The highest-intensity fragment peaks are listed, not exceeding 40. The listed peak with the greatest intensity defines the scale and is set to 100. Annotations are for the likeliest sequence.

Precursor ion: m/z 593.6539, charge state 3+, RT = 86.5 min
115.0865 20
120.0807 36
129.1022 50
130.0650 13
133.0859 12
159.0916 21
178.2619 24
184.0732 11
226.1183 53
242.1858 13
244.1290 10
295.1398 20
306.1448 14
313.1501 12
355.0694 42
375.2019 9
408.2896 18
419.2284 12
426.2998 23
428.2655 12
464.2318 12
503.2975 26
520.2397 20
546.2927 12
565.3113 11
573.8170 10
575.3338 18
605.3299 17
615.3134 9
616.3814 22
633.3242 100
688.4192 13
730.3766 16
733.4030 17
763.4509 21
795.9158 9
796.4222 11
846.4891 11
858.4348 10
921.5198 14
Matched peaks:
immonium F 120.0807
immonium W 159.0916
b2-H2O 226.1183
internal LK 242.1858
b2 244.1290
internal PQS-H2O 295.1398
internal SAF 306.1448
internal PQS 313.1501
y3 375.2019
internal SAFL 419.2284
internal LKW 428.2655
b8-H2O^2 464.2318
y4 503.2975
b4 520.2397
y10-NH3^2 565.3113
y10^2 573.8170
internal FLKW 575.3338
a5 605.3299
b5-H2O 615.3134
y5 616.3814
b5 633.3242
b6 730.3766
y6 763.4509
b13^2 795.9158
b13^2 iso1 796.4222
b7 858.4348
y8 921.5198
Candidates, best first:
* DKEFLPQSAFLKWLG (prob. 99%)
Modifications: none | Chemical formula: C86H127N19O22 | Calculated mass: 1777.9403 Da | Precursor error: -0.2 ppm | Taxon: Homo sapiens | Precursor neutral mass: 1777.940 Da | Stretches of unproven order: D1-K2, E3-F4, S8-A9, L14-G15

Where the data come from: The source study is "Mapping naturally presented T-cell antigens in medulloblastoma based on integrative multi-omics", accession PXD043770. The sample derives from Homo sapiens. Recorded for this sample: material: brain tumor tissue; clinical group: medulloblastoma; extract: HLA class II immunoprecipitation (Tü39 and L243). The samples were not digested with a protease. Instrument: Orbitrap Fusion Lumos (fragmentation by HCD).